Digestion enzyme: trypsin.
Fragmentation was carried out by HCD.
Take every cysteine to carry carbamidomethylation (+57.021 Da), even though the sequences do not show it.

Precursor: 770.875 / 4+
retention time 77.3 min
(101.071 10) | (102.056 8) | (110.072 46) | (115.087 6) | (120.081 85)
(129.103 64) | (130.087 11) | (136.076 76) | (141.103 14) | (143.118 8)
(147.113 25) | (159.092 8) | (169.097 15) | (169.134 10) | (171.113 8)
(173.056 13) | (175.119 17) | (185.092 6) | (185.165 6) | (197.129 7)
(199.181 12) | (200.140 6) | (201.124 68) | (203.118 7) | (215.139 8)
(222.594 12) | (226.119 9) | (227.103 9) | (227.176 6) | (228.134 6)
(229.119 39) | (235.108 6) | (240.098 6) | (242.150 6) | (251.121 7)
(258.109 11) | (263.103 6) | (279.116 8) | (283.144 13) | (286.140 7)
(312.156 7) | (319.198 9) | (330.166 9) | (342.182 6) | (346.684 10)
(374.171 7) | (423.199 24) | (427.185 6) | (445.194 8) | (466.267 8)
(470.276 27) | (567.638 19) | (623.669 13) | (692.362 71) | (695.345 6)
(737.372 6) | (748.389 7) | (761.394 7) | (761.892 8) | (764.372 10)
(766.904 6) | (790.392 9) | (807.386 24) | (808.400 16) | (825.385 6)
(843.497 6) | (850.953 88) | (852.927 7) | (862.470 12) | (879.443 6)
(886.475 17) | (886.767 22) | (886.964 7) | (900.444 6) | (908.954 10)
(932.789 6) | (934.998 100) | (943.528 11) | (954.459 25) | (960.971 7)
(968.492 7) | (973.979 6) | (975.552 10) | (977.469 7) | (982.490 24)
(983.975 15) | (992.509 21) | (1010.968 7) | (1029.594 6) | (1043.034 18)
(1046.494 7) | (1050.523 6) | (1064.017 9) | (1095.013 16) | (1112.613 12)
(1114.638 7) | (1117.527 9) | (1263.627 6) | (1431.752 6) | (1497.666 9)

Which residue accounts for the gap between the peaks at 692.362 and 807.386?
With a residue mass of 115.027, aspartate (D) matches the gap of 115.024.

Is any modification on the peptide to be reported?
Yes, the peptide is modified: carbamylation on the N-terminus.

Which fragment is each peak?
imm E 102.056
imm H 110.072
imm F 120.081
y1-H2O 129.103
y1-NH3 130.087
imm Y 136.076
y1 147.113
b1 173.056
y2-H2O 200.140
y2-NH3 201.124
b2 286.140
y3 319.198
int(PPF) 342.182
y6(2+) 346.684
int(PEF) 374.171
b3 423.199
y4 466.267
int(PPFK) 470.276
y6 692.362
b6 764.372
y7 807.386
y23(3+) 886.767
b16-NH3(2+) 900.444
b16(2+) 908.954
y8 954.459
b17-NH3(2+) 973.979
b17(2+) 982.490
y17(2+) 1010.968
y18(2+) 1046.494
b18(2+) 1064.017
y19(2+) 1095.013
y9 1117.527

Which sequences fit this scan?
* [Carbamyl]-EIHPPFKPATGRPEDTFYFDPEFTAK [99%]

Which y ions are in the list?
y1, y3, y4, y6, y7, y8, y9, y17, y18, y19 and y23.